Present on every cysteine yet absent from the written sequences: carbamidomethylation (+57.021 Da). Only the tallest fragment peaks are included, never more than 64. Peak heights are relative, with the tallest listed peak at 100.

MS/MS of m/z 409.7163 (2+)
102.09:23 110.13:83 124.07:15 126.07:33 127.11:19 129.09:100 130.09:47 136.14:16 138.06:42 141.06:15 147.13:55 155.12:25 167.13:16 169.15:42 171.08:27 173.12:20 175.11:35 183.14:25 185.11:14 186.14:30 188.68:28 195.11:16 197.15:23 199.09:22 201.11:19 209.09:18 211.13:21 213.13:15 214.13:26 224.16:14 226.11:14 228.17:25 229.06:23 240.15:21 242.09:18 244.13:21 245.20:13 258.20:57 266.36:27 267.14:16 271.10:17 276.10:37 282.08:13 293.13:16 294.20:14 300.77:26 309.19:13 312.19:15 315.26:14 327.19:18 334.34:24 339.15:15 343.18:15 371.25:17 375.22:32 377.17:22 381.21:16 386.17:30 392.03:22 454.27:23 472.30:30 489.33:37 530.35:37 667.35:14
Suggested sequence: ESLNVEK, probability 0.95
Formula: C34H59N9O14
Error: -0.1 ppm
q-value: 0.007
Source protein: Biorientation of chromosomes in cell division protein 1-like 1 (Bod1l, E9Q6J5)
Protein positions: 2649-2655
Taxon: Mus musculus
Measured neutral mass: 817.418 Da
Residues whose order the peaks leave open: E1-L3
Assigned peaks: 102.09 a1 | 129.09 y1-18 | 147.13 y1 | 199.09 b2-18 | 276.10 y2 | 312.19 b3-18 | 375.22 y3 | 489.33 y4

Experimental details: The sample material stems from Mus musculus. The protein sample was treated with trypsin for digestion. The fragment scans are low resolution (about ±0.5 m/z).